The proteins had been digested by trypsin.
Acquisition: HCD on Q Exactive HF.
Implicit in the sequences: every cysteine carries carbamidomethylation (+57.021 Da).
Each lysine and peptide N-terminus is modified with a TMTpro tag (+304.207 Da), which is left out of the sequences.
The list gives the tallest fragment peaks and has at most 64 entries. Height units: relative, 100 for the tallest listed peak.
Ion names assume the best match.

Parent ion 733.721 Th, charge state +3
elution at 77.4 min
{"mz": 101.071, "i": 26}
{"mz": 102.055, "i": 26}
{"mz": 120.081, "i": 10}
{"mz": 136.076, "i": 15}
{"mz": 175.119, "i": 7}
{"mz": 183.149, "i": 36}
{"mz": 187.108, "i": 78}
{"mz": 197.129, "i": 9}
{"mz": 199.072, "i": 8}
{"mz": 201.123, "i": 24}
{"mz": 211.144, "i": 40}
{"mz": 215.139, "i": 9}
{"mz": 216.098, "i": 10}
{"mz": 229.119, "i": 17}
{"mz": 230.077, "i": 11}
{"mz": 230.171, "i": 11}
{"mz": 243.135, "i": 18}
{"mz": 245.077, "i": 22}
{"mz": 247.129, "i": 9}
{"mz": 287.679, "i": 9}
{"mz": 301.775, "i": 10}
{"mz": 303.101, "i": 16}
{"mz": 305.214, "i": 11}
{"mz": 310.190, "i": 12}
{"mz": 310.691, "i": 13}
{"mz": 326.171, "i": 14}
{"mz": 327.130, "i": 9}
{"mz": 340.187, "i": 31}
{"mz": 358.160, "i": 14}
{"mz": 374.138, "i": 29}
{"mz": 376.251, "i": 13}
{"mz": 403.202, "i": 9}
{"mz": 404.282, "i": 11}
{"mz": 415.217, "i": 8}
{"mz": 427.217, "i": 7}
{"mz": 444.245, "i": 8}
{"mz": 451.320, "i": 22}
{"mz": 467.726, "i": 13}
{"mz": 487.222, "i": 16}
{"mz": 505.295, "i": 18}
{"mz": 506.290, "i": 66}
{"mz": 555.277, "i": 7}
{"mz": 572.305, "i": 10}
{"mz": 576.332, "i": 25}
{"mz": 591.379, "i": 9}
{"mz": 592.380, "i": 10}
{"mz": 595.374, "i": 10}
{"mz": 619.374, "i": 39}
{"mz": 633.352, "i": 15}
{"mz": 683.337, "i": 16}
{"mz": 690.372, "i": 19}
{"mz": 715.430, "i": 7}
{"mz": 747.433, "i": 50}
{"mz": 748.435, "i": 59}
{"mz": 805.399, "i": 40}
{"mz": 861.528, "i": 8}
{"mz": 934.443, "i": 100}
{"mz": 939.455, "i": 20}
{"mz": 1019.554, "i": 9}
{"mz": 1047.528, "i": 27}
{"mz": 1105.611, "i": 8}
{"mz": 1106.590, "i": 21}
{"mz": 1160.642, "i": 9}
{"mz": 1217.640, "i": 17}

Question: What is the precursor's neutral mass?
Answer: Evaluating 3 × (m/z − 1.00728) gives 2198.141 Da.

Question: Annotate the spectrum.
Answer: 101.071 = imm(Q), 102.055 = imm(E), 187.108 = y2, 230.077 = int GGD, 305.214 = cleaved tag, 340.187 = int PLE, 358.160 = int DEL, 376.251 = b1, 427.217 = int PLES, 505.295 = b2, 555.277 = int PLESQ, 576.332 = b3, 633.352 = b4, 683.337 = int PLESQQ, 690.372 = b5, 805.399 = b6, 934.443 = b7, 1047.528 = b8, 1217.640 = b10

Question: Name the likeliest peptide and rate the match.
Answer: {"AEAGGDELLGLPLESQQPA": 0.99}

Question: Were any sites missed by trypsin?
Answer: The peptide contains none.

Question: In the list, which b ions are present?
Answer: b1, b2, b3, b4, b5, b6, b7, b8 and b10.